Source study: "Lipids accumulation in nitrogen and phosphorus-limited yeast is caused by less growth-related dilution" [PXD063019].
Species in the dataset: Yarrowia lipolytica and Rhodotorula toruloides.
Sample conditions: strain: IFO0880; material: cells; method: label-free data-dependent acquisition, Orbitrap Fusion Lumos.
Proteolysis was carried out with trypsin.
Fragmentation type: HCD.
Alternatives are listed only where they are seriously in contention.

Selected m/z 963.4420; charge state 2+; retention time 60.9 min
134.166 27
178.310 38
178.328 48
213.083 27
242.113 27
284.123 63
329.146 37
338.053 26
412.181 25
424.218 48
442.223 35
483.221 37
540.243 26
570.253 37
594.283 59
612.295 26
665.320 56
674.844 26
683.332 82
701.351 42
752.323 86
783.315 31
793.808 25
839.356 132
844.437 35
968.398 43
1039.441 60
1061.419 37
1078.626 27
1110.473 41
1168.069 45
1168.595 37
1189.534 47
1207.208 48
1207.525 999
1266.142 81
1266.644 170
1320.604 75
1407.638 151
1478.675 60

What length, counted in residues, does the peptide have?
Length: 19 residues.

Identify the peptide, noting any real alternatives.
ASTSTASLPAAESPDDMFK
P(correct): 0.99

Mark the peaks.
242.113 b3-H2O
329.146 b4-H2O
540.243 y4
701.351 b8-H2O
752.323 y6
839.356 y7
968.398 y8
1039.441 y9
1110.473 y10
1207.525 y11
1320.604 y12
1407.638 y13
1478.675 y14

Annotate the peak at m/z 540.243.
m/z 540.243 corresponds to y4, i.e. the last 4 residues (DMFK), charge 1+.

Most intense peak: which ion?
Peak at m/z 1207.525, assigned y11: the last 11 residues (PAAESPDDMFK), charge 1+.

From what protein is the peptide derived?
glutamine--tRNA ligase (RHTO0S_06e09406g, A0A061B4Y7, Rhodotorula toruloides), residues 207 to 225 (not unique: other genes encoding it, 2).